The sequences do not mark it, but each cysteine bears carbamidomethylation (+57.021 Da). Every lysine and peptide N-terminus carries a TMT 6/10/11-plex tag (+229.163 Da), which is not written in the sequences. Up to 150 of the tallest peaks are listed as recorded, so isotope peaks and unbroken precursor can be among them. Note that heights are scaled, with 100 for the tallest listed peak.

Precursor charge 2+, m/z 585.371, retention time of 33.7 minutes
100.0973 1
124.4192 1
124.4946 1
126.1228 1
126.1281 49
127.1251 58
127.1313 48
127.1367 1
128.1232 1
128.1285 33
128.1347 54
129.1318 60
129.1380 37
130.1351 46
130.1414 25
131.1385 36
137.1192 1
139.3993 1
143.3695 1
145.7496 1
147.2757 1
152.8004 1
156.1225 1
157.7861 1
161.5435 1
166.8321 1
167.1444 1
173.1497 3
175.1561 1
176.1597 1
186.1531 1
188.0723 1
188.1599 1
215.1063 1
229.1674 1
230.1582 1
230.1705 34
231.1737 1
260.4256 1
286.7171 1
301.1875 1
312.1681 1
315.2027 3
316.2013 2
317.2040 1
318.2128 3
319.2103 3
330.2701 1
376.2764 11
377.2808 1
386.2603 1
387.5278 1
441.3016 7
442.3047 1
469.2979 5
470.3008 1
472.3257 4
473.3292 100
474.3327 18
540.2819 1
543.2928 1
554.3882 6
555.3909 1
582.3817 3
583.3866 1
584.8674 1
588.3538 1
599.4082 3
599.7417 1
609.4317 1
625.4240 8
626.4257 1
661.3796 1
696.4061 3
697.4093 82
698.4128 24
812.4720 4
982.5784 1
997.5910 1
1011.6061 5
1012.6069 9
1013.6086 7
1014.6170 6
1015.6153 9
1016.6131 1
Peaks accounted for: none made
Proposed peptide: none found

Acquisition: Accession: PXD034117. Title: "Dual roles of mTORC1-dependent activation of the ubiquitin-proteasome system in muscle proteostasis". Species sampled: Mus musculus. Conditions of this sample: material: skeletal muscle. The digesting enzyme was trypsin. The mass spectrometer was Q Exactive HF.